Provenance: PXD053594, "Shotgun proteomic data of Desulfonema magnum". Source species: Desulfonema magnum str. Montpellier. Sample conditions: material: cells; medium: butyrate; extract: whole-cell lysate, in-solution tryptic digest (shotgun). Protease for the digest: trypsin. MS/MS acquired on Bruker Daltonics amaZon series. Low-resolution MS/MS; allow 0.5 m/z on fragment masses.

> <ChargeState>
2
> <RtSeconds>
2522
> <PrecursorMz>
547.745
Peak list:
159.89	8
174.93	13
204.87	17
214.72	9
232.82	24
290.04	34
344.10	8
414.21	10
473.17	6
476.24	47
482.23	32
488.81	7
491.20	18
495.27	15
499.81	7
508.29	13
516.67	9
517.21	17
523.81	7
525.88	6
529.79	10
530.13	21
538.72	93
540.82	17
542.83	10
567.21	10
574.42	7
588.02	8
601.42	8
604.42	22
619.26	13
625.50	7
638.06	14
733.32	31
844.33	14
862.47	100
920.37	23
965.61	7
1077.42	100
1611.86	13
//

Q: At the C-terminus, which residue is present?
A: Arginine [R].

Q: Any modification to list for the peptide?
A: No, none to report.

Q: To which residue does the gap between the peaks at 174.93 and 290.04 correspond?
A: Taking the difference yields 115.11, in agreement with aspartate (D), residue mass 115.03.

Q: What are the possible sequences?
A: MTEEQWDR
Certainty: 0.99

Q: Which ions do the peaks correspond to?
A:
- y6, 862.47
- precursor-H2O 2+, 538.72
- y3, 476.24
- y2, 290.04
- y7 2+, 482.23
- y5, 733.32
- b7, 920.37
- y4, 604.42
- b4, 491.20
- y6-H2O, 844.33
- b5, 619.26
- y1, 174.93
- b3-H2O, 344.10
- b4-H2O, 473.17

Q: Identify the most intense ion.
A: Ion: y6. m/z: 862.47. Corresponds to the last 6 residues (EEQWDR), charge 1+.

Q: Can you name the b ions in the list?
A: b4, b5 and b7.